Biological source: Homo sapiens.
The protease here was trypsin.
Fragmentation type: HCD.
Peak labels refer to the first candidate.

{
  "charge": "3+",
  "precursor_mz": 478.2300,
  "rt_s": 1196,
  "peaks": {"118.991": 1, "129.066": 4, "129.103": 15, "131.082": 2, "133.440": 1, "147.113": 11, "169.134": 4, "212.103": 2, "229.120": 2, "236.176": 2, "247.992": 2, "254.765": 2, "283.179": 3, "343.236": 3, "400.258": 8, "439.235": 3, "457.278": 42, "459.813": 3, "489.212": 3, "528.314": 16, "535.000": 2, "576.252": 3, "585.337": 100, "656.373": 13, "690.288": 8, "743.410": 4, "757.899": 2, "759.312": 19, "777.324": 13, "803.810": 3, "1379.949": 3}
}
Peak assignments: 147.11 y1 +K | 343.24 y3 +PV | 400.26 y4 +G | 457.28 y5 +G | 528.31 y6 +A | 585.34 y7 +G | 656.37 y8 +A | 743.41 y9 +S | 489.21 b4 | 576.25 b5 +S | 690.29 b6 +N | 777.32 b7 +S | 129.10 y1-H2O | 759.31 b7-H2O | 129.07 int(AG) | 212.10 int(GGP)
Candidates:
1) KMNDSNSAGAGGPVK - probable
Modified residues: none; Calculated mass: 1431.6776 Da; Bonds covered: 10 of 14; Protein match: Ras-related protein Rab-8B (RAB8B, Q92930); Location: 176-190; Taxon: Homo sapiens; Observed mass: 1431.668 Da; Order taken from the database: K1-D4, P13-V14